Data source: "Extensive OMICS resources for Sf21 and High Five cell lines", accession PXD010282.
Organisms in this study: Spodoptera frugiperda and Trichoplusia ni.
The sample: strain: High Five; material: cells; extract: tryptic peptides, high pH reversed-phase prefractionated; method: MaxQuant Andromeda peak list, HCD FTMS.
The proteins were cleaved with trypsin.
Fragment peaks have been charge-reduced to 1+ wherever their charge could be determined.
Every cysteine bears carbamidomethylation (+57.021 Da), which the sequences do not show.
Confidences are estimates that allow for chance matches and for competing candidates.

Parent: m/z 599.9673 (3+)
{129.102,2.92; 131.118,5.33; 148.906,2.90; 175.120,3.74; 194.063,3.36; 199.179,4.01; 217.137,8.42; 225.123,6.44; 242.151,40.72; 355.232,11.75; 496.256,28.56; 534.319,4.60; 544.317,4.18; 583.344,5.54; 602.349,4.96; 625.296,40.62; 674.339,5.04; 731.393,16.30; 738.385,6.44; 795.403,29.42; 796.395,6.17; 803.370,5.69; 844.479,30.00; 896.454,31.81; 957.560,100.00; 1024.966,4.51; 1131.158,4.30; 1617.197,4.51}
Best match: MLINAMEVTGIEGTYR
Match probability: 99%
Close rivals: nothing close
PTMs: none
Elemental formula: C77H128N20O25S2
Precursor error: -0.0 ppm
Matched intensity: 36%
Annotation:
| m/z | ion |
|---|---|
| 625.296 | y_5 |
| 896.454 | y_8 |
| 795.403 | y_7 |
| 496.256 | y_4 |
| 217.137 | a_2 |
| 738.385 | y_6 |
| 674.339 | b_6 |
| 175.120 | y_1 |